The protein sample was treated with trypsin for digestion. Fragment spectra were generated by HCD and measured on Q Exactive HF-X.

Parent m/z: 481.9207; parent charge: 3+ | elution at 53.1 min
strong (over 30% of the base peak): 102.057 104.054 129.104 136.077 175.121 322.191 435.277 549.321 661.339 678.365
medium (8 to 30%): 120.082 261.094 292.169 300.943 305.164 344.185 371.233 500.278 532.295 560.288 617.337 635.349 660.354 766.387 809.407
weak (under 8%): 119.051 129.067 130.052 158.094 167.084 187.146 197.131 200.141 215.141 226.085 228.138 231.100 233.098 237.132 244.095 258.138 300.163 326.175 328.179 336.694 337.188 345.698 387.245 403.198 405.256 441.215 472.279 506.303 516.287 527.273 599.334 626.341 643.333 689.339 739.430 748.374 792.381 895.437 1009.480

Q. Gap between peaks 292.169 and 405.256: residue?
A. gap=113.087; residue=leucine or isoleucine (L/I); residue mass=113.084

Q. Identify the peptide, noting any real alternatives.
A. YKLTEMENLFR [95%]

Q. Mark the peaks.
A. y1 (175.121), y2 (322.191), y3 (435.277), y4 (549.321), y5 (678.365), y6 (809.407), b2 (292.169), b3 (405.256), b4 (506.303), b5 (635.349), b6 (766.387), b7 (895.437), b8 (1009.480), y1-NH3 (158.094), y2-NH3 (305.164), y4-NH3 (532.295), y5-H2O (660.354), y5-NH3 (661.339), y6-NH3 (792.381), b3-H2O (387.245), b5-H2O (617.337), b6-H2O (748.374), int LT-CO (187.146), int LT-H2O (197.131), int NL-CO (200.141), int LT (215.141), int EN-H2O (226.085), int NL (228.138), int TE (231.100), int EM-CO (233.098), int EN (244.095), int EM (261.094), int LTE-H2O (326.175), int LTE (344.185), int KLTE (472.279), Imm-E (102.057), Imm-M (104.054), Imm-F (120.082), Imm-Y (136.077)